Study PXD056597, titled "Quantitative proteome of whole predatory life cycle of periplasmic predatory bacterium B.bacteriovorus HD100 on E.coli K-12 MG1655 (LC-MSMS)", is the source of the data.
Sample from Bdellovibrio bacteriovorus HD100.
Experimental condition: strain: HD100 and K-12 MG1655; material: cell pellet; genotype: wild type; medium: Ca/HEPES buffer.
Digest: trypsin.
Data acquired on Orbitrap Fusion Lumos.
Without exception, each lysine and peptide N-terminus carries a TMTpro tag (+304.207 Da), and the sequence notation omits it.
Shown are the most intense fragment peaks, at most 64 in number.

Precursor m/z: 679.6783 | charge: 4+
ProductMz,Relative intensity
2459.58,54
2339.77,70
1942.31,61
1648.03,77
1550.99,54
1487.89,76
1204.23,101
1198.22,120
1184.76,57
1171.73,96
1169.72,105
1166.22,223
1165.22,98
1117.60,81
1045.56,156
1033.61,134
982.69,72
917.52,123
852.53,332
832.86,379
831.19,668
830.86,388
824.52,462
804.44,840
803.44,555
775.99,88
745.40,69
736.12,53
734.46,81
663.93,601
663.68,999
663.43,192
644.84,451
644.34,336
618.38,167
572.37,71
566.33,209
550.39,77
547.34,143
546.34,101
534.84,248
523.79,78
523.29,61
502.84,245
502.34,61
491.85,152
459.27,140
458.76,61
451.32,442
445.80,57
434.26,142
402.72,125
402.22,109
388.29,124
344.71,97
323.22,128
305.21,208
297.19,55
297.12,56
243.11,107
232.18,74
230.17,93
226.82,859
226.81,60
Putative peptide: M(ox)ALKPPAVVSDKVK
Conf.: 0.90
Modified residues: oxidation on M1; Molecular formula: C99[13C]28H219N21[15N]8O31S; Calculated mass: 2714.6875 Da; Bond coverage: 7 of 13; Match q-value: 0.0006; Protein: Cytochrome c domain-containing protein (Bd1611, Q6MML6); Position in protein: 134-147; Neutral mass: 2714.684 Da
Annotation: 663.68 (prec-CH4SO++++), 663.93 (prec-CH4SO++++ isotope), 824.52 (y10++), 451.32 (y1), 534.84 (b4++), 305.21 (whole tag), 491.85 (y3++), 775.99 (y9++), 550.39 (y2), 1648.03 (y10), 982.69 (y3), 572.37 (b3-CH4SO), 523.29 (b2), 1184.76 (y5), 1550.99 (y9)